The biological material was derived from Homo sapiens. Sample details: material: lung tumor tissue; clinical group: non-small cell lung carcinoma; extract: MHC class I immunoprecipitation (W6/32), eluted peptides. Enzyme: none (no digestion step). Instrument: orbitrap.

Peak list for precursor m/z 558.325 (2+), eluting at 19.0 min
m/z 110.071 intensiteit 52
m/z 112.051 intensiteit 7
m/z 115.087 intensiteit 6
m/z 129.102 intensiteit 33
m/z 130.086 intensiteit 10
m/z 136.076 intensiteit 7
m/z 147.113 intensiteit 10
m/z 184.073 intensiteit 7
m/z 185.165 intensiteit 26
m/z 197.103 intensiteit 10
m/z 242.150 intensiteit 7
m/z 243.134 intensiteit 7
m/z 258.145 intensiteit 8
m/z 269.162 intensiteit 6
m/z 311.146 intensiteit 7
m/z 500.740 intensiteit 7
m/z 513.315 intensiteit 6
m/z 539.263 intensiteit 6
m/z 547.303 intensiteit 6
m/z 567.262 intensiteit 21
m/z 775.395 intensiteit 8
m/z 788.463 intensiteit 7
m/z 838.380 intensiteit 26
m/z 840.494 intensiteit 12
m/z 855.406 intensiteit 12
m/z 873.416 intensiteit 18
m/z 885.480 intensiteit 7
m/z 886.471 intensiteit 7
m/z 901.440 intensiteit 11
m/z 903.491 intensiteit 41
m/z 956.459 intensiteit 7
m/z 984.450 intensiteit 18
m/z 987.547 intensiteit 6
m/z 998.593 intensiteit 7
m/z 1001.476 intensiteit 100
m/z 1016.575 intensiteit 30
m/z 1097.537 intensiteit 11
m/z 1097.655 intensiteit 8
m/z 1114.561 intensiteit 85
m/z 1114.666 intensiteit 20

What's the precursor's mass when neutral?
Multiplying (m/z − 1.00728) by 2 gives a neutral mass of 1114.635 Da.

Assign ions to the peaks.
mz,ion
147.11,y1 +K
788.46,y6
903.49,y7 +D
1016.58,y8 +I
840.49,b7
129.10,y1-18
130.09,y1-17
258.15,y2-18
885.48,y7-18
886.47,y7-17
185.17,a2
513.32,internal DRLK

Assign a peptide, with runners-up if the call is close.
VIDDRLKEK
Match confidence: firm
Other contenders: none found

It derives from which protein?
V-type proton ATPase subunit d 1 (ATP6V0D1, P61421), residues 69 to 77.

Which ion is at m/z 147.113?
The annotation at m/z 147.113 is y1, which stands for the last residue (K), charge 1+.

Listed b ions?
b7.

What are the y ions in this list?
y1, y6, y7 and y8.